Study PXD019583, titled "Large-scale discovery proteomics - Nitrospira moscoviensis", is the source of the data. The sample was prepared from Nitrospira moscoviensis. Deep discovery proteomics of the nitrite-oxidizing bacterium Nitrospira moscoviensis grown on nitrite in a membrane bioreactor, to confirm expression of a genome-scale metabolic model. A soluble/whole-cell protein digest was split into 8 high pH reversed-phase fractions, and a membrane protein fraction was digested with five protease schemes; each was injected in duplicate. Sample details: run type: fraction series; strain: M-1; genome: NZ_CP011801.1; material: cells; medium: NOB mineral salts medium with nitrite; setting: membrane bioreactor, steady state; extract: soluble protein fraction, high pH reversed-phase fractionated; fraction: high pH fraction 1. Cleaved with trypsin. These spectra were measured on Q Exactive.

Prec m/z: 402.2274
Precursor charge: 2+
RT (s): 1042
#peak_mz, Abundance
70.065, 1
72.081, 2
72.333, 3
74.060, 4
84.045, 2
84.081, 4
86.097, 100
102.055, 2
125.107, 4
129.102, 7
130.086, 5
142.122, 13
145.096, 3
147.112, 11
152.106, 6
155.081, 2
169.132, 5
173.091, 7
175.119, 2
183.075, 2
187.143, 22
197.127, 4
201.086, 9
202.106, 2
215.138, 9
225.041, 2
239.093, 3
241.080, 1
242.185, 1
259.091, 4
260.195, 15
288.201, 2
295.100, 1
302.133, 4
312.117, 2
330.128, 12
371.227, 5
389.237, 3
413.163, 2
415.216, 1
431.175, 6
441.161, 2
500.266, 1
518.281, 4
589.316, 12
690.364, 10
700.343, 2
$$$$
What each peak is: 147.112: y1, 260.195: y2, 389.237: y3, 518.281: y4, 589.316: y5, 690.364: y6, 215.138: b2, 415.216: b4, 129.102: y1-H2O, 130.086: y1-NH3, 242.185: y2-H2O, 371.227: y3-H2O, 500.266: y4-H2O, 197.127: b2-H2O, 187.143: a2, 145.096: int. TA-CO, 155.081: int. TA-H2O, 173.091: int. TA, 183.075: int. AE-H2O, 201.086: int. AE, 241.080: int. EE-H2O, 259.091: int. EE, 302.133: int. TAE, 312.117: int. AEE-H2O, 330.128: int. AEE, 431.175: int. TAEE, 74.060: Imm-T, 84.045: Imm-E-H2O, 84.081: Imm-K-NH3, 86.097: Imm-L/I, 102.055: Imm-E
Peptide candidates:
1) LTAEEIK 0.99
Mods: none; Elemental formula: C35H62N8O13; Mass error: -4.2 ppm; Bond coverage: 6 of 6; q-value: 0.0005; From protein: Putative Heavy metal efflux system, membrane fusion protein (NITMOv2_2615, A0A0K2GDK0); Precursor neutral mass: 802.440 Da; Residues the ladder does not order: none